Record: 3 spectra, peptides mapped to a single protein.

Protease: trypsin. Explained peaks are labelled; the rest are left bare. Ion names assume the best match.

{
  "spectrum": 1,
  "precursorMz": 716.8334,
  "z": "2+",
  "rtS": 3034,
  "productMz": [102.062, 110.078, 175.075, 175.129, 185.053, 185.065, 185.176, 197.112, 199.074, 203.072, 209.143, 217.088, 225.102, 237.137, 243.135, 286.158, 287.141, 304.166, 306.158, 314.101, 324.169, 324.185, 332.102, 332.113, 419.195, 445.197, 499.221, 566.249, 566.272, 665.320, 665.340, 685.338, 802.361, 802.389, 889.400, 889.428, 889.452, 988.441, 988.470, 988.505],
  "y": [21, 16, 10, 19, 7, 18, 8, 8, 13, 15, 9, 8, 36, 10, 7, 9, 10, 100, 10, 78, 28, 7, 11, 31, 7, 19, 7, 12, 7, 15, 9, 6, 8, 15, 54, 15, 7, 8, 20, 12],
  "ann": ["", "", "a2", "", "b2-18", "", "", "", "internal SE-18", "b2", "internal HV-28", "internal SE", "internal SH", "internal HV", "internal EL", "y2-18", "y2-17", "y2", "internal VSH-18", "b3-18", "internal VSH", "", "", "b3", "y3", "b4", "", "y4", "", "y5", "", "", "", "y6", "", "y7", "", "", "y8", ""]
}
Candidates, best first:
1. DSELVSHVFDER | 0.99

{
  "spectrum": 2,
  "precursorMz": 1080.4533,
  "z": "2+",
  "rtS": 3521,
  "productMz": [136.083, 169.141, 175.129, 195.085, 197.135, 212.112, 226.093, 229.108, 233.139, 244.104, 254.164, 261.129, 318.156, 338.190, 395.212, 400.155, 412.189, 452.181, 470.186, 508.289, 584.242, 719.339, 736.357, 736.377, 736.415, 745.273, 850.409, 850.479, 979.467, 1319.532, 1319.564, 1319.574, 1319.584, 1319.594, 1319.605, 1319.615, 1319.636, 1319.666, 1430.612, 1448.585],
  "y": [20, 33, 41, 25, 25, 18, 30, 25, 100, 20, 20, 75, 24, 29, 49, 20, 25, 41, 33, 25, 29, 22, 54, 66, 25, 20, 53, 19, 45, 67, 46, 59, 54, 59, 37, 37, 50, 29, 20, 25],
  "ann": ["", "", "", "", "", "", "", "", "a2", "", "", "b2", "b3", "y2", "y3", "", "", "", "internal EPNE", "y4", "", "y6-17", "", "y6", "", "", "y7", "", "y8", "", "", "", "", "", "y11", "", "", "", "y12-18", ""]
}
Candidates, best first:
1. M[Oxidation]LGGSSYEPNEENPMLGYR | 0.99

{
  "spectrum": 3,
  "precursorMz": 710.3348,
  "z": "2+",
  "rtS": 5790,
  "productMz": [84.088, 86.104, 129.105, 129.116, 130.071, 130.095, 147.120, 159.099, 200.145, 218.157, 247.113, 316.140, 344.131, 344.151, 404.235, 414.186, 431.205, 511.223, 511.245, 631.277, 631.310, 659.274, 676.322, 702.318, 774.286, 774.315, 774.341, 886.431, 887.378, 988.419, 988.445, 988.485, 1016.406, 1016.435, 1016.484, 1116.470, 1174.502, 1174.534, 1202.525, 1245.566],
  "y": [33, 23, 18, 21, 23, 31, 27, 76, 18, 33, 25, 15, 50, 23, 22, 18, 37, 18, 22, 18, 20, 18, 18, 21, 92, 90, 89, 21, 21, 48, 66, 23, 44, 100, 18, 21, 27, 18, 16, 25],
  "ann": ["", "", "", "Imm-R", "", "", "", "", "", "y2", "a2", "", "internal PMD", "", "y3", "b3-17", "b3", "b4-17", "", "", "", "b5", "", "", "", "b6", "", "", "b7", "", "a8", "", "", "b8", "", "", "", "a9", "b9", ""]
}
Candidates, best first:
1. [Gln->pyro-Glu]-QYRPMDIEWAK | 0.99

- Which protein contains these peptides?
  Phosphoenolpyruvate synthase (ppsA, P56070, Helicobacter pylori).

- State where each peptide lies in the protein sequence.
  QYRPMDIEWAK (314-324), MLGGSSYEPNEENPMLGYR (600-618), DSELVSHVFDER (725-736).

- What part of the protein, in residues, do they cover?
  Covered: 42 of 812 residues = 5%.